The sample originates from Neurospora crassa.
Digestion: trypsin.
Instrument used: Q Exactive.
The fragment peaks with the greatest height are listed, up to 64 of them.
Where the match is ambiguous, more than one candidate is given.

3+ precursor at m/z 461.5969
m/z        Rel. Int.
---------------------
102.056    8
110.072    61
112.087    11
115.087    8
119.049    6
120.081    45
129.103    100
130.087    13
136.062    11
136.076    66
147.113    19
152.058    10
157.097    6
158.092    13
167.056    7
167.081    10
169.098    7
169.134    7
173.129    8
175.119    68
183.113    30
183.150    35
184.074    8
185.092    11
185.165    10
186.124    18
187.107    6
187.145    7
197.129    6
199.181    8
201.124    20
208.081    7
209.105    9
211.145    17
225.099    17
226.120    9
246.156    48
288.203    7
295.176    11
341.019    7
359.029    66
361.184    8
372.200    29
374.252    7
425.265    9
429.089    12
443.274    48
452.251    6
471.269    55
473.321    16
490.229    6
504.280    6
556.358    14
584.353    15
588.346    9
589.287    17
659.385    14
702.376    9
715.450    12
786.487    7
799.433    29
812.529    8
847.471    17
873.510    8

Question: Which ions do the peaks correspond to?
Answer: 175.119 = y1, 471.269 = b4, 246.156 = y2, 443.274 = a4, 372.200 = b3, 799.433 = y7, 584.353 = b5, 556.358 = a5, 158.092 = y1-NH3, 112.087 = imm(R-NH3), 702.376 = y6, 102.056 = imm(E), 361.184 = y3, 490.229 = y4

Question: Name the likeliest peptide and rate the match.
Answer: RTNVIPIVEDAR
Certainty: secure